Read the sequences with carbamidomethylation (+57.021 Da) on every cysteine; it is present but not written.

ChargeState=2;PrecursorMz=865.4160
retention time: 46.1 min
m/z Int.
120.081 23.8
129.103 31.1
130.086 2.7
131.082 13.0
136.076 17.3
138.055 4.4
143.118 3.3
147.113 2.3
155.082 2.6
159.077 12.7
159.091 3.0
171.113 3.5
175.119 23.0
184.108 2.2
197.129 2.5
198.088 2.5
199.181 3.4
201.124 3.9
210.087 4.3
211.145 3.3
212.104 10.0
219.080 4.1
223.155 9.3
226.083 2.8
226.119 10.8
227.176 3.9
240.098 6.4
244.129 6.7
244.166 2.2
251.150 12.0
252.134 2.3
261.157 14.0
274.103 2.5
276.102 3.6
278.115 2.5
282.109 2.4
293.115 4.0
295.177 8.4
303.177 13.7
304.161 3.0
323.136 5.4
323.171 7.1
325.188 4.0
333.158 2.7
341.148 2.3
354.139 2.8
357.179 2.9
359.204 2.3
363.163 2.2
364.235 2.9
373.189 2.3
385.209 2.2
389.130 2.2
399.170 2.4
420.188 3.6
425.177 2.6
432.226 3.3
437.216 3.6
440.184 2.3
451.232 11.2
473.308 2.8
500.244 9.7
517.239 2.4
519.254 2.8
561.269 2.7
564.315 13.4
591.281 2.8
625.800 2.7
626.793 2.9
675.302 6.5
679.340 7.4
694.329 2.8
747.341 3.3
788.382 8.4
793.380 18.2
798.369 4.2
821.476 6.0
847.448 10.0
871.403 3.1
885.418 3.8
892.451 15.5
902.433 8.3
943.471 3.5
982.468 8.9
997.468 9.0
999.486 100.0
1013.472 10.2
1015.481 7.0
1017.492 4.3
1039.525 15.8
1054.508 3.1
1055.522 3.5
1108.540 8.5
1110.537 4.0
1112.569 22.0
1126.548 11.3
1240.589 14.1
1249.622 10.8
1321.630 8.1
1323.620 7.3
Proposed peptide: ATGIM[+15.9949]NSFVNDIFER (prob. 0.99)
PTMs: oxidation on M5; Intensity explained: 25%; Bond coverage: 11 of 14; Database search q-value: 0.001; Protein: Core Histone H2A/H2B/H3 domain-containing protein (H2bc22, Q8C622); Protein positions: 59-73; Species: Mus musculus; Measured neutral mass: 1728.817 Da; Order not shown by the fragments: A1-I4
Peak assignments:
imm F: 120.081
b2-H2O: 155.082
y1: 175.119
b3-H2O: 212.104
y2: 304.161
b4-H2O: 325.188
y3: 451.232
y4: 564.315
y5: 679.340
y11^2: 694.329
y6: 793.380
y7: 892.451
y8: 1039.525
y9-H2O: 1108.540
y9: 1126.548
y10: 1240.589

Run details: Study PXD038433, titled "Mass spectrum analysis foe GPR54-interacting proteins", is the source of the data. The sample derives from Mus musculus. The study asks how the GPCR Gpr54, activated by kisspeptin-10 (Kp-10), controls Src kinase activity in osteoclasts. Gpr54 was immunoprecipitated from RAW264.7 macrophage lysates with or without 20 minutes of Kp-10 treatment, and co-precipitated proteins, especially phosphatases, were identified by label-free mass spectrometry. Experimental condition: strain: RAW264.7; material: macrophage cell line whole-cell lysate; time: 20 minutes; extract: anti-Gpr54 immunoprecipitation, on-bead tryptic digest. Cleavage enzyme: trypsin. Instrument = Q Exactive; fragmentation = HCD.